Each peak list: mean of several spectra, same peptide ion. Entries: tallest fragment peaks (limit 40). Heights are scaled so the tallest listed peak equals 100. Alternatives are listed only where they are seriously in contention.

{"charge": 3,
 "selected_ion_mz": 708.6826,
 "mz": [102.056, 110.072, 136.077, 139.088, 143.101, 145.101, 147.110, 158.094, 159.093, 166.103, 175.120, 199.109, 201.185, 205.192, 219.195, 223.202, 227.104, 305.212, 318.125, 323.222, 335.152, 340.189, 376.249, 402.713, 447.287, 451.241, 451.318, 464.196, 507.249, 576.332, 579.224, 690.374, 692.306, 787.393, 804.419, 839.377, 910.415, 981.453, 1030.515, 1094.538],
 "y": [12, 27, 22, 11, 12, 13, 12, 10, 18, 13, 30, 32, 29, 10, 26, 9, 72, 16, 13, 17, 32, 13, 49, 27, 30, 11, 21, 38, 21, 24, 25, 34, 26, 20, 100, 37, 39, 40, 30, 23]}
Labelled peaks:
  102.056 E immonium
  158.094 y1-17
  175.120 y1
  199.109 internal PE-28
  227.104 internal PE
  305.212 cleaved tag
  318.125 y2-17
  335.152 y2
  340.189 internal PEL
  376.249 b1
  447.287 b2
  464.196 y3
  576.332 b3
  579.224 y4
  690.374 b4
  692.306 y5
  787.393 b5-17
  804.419 b5
  839.377 y6
  910.415 y7
  981.453 y8
  1030.515 b7
  1094.538 y9
Peptide: [iTRAQ8plex]-AAENNPELAAFIDEC[Carbamidomethyl]R
Conf.: confident, 99%
Modifications: an iTRAQ 8-plex tag on the N-terminus and carbamidomethylation on C15; Calculated monoisotopic mass: 2123.0260 Da; Bonds covered: 14 of 15; Order not shown by the fragments: P6-E7

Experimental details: The sample was taken from Escherichia coli. The method of fragmentation was HCD.